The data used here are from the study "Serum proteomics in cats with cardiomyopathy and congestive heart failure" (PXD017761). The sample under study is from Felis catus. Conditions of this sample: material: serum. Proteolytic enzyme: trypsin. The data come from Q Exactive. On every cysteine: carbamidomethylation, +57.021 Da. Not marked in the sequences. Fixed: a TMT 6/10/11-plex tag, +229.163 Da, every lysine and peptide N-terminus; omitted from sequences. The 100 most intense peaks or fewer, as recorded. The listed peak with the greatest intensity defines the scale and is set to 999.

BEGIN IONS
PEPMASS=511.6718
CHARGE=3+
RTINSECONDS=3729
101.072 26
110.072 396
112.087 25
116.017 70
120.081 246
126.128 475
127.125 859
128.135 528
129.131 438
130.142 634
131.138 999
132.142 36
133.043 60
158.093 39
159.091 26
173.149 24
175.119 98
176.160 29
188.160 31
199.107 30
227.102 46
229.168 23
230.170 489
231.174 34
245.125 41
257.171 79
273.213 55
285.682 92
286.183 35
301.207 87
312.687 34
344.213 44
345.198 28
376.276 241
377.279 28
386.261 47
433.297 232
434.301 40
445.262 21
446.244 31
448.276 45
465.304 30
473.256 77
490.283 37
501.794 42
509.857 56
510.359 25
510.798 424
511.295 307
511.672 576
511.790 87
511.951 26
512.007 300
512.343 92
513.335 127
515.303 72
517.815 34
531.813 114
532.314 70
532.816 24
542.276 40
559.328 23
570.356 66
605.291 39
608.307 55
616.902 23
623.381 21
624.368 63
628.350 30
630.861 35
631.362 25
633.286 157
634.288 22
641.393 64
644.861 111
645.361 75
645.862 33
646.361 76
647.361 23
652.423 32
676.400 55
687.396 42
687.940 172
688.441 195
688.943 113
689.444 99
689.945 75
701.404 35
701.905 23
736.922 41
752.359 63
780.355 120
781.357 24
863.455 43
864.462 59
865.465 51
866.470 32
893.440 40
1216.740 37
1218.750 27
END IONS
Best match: AVDTALKK
Conf.: good, 90%
Lower-ranked matches: none in contention
Mods: only the fixed ones
Calculated mass: 1531.9906 Da
Precursor mass error: +1.9 ppm
Bond coverage: 4 of 7
Source protein: Cystatin kininogen-type domain-containing protein (KNG1, A0ABI7ZEX4)
Location: 36-43
Organism: Felis catus
Order taken from the database: V2-D3, T4-A5, L6-K7
Peak assignments:
ion	m/z
reporter ion	126.13
reporter ion	127.13
reporter ion	128.14
reporter ion	129.13
reporter ion	130.14
reporter ion	131.14
reporter ion M+1	132.14
whole tag	230.17
whole tag M+1	231.17
a1	273.21
b1	301.21
y1	376.28
y1 M+1	377.28
y5^2	509.86
y5^2 M+1	510.36
p^3	511.67
p^3 M+1	512.01
p^3 M+2	512.34
b3	515.30
b7-18^2	570.36
y7^2	616.90
b5	687.40